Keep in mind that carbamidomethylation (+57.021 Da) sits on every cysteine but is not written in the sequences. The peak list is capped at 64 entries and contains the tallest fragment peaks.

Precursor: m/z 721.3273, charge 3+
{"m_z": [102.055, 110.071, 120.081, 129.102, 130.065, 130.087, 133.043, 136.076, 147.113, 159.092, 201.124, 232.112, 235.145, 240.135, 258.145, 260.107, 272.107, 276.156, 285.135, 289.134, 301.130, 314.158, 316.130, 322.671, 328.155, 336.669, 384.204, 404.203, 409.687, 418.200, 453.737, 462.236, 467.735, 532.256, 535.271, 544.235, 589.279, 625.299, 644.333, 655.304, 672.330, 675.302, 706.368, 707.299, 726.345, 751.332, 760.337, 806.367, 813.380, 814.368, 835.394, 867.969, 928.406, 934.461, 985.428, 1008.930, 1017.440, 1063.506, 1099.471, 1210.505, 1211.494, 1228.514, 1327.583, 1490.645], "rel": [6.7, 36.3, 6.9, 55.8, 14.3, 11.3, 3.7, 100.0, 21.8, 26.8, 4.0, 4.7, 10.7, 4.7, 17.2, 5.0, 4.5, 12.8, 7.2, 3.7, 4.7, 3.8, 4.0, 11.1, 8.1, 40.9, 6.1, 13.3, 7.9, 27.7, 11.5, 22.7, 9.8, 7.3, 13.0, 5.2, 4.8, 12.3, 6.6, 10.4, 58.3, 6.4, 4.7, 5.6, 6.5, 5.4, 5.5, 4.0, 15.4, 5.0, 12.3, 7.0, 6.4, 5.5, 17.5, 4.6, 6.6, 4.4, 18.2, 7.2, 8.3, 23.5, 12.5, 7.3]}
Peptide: KCVFHYVENGDSTYWEK (99%)
PTMs: only the fixed ones
Precursor mass error: +1.2 ppm
Intensity explained: 88%
Cleavages seen: 15 of 16
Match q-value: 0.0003
Organism: Mus musculus
Precursor neutral mass: 2160.960 Da
Ions assigned:
ion	m/z
immonium E	102.055
immonium H	110.071
immonium F	120.081
y(1)-H2O	129.102
y(1)-NH3	130.087
immonium C(cam)	133.043
immonium Y	136.076
y(1)	147.113
immonium W	159.092
internal CV-CO	232.112
y(2)-H2O	258.145
internal CV	260.107
b(2)-NH3	272.107
y(2)	276.156
internal FH	285.135
b(2)	289.134
internal HY	301.130
internal WE	316.130
b(5)-NH3++	328.155
b(5)++	336.669
internal VFH	384.204
b(6)-NH3++	409.687
b(6)++	418.200
y(3)	462.236
b(7)++	467.735
b(8)++	532.256
b(4)	535.271
internal CVFH	544.235
b(9)++	589.279
y(4)	625.299
a(5)	644.333
b(5)-NH3	655.304
b(5)	672.330
b(11)++	675.302
y(5)	726.345
b(13)-H2O++	760.337
y(6)	813.380
b(6)	835.394
y(7)	928.406
b(7)	934.461
y(8)	985.428
y(16)-NH3++	1008.930
y(16)++	1017.440
b(8)	1063.506
y(9)	1099.471
y(10)-H2O	1210.505
y(10)-NH3	1211.494
y(10)	1228.514
y(11)	1327.583
y(12)	1490.645

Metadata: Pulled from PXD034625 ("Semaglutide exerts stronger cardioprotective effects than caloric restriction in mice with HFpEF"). This one is from Mus musculus. Recorded for this sample: material: blood plasma. enzyme=trypsin. The fragmentation method was HCD.